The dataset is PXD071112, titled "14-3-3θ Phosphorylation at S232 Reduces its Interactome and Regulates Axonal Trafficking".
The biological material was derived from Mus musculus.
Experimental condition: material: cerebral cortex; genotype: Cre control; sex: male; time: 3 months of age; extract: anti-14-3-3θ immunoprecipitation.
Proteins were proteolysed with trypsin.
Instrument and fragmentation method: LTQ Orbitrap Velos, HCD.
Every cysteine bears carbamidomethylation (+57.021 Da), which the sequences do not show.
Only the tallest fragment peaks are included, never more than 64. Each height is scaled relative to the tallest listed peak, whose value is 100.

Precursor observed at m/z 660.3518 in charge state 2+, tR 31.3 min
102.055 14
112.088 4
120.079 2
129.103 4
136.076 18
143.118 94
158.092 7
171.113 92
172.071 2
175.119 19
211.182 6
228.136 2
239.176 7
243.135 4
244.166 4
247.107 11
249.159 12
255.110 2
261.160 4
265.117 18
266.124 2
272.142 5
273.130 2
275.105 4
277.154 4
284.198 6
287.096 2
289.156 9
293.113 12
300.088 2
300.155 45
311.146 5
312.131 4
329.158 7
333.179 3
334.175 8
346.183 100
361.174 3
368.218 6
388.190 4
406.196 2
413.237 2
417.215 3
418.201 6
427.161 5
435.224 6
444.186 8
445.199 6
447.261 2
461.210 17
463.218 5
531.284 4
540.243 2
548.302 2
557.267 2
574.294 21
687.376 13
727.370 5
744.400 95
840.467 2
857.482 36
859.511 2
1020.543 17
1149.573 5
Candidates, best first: none found